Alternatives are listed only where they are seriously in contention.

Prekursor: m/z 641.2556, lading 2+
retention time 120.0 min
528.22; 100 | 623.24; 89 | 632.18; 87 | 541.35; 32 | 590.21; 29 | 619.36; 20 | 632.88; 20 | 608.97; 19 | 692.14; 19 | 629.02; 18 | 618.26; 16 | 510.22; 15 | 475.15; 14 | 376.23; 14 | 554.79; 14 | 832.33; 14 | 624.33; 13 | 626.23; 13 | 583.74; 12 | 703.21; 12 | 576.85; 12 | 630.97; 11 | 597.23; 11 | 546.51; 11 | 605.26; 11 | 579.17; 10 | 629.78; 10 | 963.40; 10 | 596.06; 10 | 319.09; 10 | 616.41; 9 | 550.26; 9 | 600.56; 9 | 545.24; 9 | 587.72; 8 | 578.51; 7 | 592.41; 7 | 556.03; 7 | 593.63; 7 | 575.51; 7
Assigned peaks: 475.15 (y4), 590.21 (y5 +D), 703.21 (y6 +L), 832.33 (y7 +E), 963.40 (y8 +M), 319.09 (b2 +(+42.01)-M(+15.99)E), 579.17 (b4 +ME), 692.14 (b5 +L), 632.18 (prec-H2O++)
Best match: (+42.01)-M(+15.99)EMELDDQGR
Certainty: fairly confident
PTMs: acetylation on the N-terminus and oxidation on M1
Monoisotopic mass: 1280.5013 Da
Intensity explained: 27%
Backbone bonds with an ion: 5 of 9
Protein: Nicotinate phosphoribosyltransferase (Naprt, Q6XQN1)
Protein positions: 1-10
Taxon: Rattus norvegicus

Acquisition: Sample species: Rattus norvegicus. The sample: strain: Han Wistar (RjHan:WI); time: 12 weeks on diet; diet: CDAA and CSAA animals mixed in one TMT plex. Protein digestion was performed with trypsin. Acquisition: CID on Orbitrap Fusion Lumos. Fragment tolerance: 0.5 m/z.